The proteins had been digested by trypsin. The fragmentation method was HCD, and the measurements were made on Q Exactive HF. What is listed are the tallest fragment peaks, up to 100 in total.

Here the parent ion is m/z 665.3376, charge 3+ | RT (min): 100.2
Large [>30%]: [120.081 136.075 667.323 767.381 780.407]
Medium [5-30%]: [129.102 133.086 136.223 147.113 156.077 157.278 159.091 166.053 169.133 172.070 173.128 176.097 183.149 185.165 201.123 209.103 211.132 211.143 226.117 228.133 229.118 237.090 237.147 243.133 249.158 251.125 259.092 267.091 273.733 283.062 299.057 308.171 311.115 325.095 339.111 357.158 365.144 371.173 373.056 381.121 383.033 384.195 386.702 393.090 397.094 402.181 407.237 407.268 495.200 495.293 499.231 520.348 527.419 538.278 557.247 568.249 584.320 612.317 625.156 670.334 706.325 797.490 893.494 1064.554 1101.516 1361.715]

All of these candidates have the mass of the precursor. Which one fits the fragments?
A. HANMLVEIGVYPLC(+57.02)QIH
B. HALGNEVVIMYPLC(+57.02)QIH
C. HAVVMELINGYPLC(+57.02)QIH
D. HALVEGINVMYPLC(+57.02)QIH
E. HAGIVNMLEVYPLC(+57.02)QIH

C: HAVVMELINGYPLC(+57.02)QIH.

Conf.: 99%
Peak labels:
imm. Y	136.075
y1	156.077
b2	209.103
b3	308.171
int PLC(+57.02)	371.173
y6(2+)	384.195
int LC(+57.02)Q	402.181
b4	407.237
int PLC(+57.02)Q	499.231
b5	538.278
y4	557.247
int PLC(+57.02)QI	612.317
b6	667.323
y5	670.334
y6	767.381
b7	780.407
b8	893.494
b10	1064.554
y9	1101.516